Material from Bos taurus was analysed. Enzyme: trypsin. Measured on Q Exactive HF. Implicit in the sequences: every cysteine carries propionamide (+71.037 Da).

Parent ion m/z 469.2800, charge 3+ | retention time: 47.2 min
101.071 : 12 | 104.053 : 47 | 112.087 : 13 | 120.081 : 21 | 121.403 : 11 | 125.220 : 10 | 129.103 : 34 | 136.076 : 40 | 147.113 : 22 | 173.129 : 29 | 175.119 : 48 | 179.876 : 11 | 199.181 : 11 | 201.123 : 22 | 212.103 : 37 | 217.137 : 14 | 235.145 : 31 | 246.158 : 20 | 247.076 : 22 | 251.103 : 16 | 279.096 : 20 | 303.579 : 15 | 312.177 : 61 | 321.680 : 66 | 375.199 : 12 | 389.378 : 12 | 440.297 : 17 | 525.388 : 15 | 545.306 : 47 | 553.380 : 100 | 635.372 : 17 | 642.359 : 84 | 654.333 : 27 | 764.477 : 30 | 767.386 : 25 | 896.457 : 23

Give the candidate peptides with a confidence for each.
#1 VRLALPNPGLEAR (99%)

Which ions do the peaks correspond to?
175.119 (y1), 246.158 (y2), 375.199 (y3), 545.306 (y5), 642.359 (y6), 321.680 (y6^2), 440.297 (b4), 553.380 (b5), 764.477 (b7), 525.388 (a5), 212.103 (internal-PN), 112.087 (Imm-R-17)

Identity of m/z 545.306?
m/z 545.306 is y5: the last 5 residues (GLEAR), charge 1+.